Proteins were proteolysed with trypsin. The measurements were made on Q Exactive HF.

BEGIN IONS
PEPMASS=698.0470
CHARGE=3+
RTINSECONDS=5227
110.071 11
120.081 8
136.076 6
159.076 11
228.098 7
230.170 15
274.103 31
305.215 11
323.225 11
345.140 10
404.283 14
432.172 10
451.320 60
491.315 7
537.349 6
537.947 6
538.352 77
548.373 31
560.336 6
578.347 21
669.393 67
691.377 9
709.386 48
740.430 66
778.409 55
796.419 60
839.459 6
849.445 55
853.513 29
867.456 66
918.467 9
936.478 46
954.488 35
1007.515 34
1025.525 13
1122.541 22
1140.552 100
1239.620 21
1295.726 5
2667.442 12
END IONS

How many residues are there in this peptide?
15 amino acid residues.

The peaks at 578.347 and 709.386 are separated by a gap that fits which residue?
The spacing of 131.039 matches methionine (M), whose residue mass is 131.040.

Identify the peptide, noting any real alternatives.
{"[TMTpro]-VSSMSASADVLAMSK[TMTpro]": "99%"}

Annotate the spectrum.
159.076	int(SA)
274.103	int(SAD)
305.215	tag ion
345.140	int(ASAD)
404.283	b1
451.320	y1
491.315	b2
538.352	y2
560.336	b3-H2O
578.347	b3
669.393	y3
691.377	b4-H2O
709.386	b4
740.430	y4
778.409	b5-H2O
796.419	b5
839.459	a6
849.445	b6-H2O
853.513	y5
867.456	b6
936.478	b7-H2O
954.488	b7
1007.515	b8-H2O
1025.525	b8
1122.541	b9-H2O
1140.552	b9
1239.620	b10

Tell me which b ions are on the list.
b1, b2, b3, b4, b5, b6, b7, b8, b9 and b10.

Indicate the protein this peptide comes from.
Cytochrome b-c1 complex subunit Rieske, mitochondrial (Uqcrfs1, P20788), residues 137 to 151.

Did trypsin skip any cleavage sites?
Zero missed sites.

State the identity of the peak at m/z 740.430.
The m/z 740.430 peak is y4, meaning the last 4 residues (AMSK), charge 1+.